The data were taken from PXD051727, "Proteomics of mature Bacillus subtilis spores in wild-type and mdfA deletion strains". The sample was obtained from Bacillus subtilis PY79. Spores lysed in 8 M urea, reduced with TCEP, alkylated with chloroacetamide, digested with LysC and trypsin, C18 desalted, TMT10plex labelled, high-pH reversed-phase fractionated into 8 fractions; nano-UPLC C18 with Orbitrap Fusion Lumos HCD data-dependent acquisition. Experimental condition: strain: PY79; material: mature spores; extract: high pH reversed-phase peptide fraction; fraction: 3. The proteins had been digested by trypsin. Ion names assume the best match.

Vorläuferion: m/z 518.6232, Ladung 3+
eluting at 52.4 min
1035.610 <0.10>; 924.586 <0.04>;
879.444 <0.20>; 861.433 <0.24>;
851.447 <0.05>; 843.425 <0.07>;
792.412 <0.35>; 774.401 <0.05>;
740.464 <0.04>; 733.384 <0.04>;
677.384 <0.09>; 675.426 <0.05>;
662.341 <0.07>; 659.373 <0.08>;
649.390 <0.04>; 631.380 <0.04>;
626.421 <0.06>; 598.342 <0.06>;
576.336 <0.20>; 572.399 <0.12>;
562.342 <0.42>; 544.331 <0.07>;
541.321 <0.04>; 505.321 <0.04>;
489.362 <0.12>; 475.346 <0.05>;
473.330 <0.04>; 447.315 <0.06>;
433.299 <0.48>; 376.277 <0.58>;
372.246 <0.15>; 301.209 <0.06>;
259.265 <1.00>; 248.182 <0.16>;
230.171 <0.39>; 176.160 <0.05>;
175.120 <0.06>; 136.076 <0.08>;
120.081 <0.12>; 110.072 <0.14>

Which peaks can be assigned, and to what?
ion	m/z
imm F	120.081
tag ion	230.171
b1	301.209
b2	372.246
y1	376.277
y2	433.299
y3-H2O	544.331
y3	562.342
b4	576.336
a5	649.390
b5-H2O	659.373
y4	675.426
b5	677.384
b6-H2O	774.401
b6	792.412
a7	851.447
b7-H2O	861.433
b7	879.444

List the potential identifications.
[TMT6plex]-AAFGTDSLEGK[TMT6plex] - near certain

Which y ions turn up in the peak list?
y1, y2, y3 and y4.

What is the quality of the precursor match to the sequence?
We calculate m/z 518.6240, so the error is -1.6 ppm.